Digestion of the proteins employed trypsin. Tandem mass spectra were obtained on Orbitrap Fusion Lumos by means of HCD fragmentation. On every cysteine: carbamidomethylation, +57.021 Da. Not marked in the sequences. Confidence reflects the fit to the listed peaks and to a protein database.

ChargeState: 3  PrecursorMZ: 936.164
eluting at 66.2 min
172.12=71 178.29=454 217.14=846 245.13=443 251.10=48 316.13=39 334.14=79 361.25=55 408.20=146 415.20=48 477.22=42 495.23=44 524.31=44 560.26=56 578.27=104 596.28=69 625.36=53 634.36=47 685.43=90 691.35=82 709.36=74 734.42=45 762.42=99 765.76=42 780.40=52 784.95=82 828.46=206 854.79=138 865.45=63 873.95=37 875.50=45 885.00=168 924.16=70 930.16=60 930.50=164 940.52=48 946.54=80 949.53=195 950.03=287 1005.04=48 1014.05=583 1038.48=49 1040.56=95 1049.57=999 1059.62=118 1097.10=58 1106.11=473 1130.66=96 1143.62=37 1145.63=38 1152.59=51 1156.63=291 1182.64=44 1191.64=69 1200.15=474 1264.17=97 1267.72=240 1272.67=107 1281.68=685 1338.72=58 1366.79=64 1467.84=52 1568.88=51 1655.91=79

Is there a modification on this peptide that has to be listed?
No reportable modification.

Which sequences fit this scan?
{"MIYSTLAEELSTTVHALALHTYTIK": "99%"}

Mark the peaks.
[(217.14, "a2"), (245.13, "b2"), (251.10, "int. YS"), (361.25, "y3"), (408.20, "b3"), (477.22, "b4-18"), (495.23, "b4"), (524.31, "y4"), (578.27, "b5-18"), (596.28, "b5"), (625.36, "y5"), (634.36, "y11^2"), (691.35, "b6-18"), (709.36, "b6"), (734.42, "y13^2"), (762.42, "y6"), (780.40, "b7"), (784.95, "y14^2"), (828.46, "y15^2"), (854.79, "y23^3"), (875.50, "y7"), (885.00, "y16^2"), (930.16, "p-18^3"), (930.50, "p-17^3"), (940.52, "y17-18^2"), (946.54, "y8"), (949.53, "y17^2"), (950.03, "y17^2 isotope"), (1005.04, "y18-18^2"), (1014.05, "y18^2"), (1038.48, "b9"), (1040.56, "y19-18^2"), (1049.57, "y19^2"), (1059.62, "y9"), (1097.10, "y20-18^2"), (1106.11, "y20^2"), (1130.66, "y10"), (1156.63, "y21^2"), (1191.64, "y22-17^2"), (1200.15, "y22^2"), (1267.72, "y11"), (1272.67, "y23-18^2"), (1281.68, "y23^2"), (1366.79, "y12"), (1467.84, "y13"), (1568.88, "y14"), (1655.91, "y15")]